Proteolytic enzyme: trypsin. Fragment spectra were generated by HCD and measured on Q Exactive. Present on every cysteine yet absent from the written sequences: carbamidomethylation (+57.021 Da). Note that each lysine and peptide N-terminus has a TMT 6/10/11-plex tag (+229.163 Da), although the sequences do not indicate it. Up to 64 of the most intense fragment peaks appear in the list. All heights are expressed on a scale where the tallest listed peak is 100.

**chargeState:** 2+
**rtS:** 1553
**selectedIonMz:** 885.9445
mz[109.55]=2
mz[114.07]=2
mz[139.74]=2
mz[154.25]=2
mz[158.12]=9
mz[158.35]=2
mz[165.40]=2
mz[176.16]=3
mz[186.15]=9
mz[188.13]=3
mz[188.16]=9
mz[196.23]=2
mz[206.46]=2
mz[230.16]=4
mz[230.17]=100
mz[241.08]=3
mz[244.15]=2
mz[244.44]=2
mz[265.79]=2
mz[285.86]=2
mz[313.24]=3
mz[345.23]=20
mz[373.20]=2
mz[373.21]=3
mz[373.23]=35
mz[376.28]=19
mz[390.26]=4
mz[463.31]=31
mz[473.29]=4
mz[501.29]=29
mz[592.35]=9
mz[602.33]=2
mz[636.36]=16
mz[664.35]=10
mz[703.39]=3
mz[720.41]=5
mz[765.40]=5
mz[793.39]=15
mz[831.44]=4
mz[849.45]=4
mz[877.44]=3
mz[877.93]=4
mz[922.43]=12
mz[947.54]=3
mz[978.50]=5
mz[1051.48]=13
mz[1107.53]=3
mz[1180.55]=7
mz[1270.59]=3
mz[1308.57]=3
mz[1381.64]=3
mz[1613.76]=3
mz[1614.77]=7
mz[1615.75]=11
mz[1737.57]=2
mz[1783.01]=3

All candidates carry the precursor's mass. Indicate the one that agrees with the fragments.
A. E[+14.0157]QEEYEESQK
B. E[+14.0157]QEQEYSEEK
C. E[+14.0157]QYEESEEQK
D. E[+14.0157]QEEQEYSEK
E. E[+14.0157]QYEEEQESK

Candidate E.

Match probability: 90%
Explained peaks: 230.17: cleaved tag, 345.23: a1, 373.23: b1, 376.28: y1, 463.31: y2, 473.29: a2, 501.29: b2, 592.35: y3, 636.36: a3, 664.35: b3, 703.39: y4-NH3, 720.41: y4, 765.40: a4, 793.39: b4, 831.44: y5-H2O, 849.45: y5, 877.44: parent-NH3++, 877.93: parent-NH3++ iso1, 922.43: b5, 978.50: y6, 1051.48: b6, 1107.53: y7, 1270.59: y8, 1308.57: b8, 1381.64: y9-NH3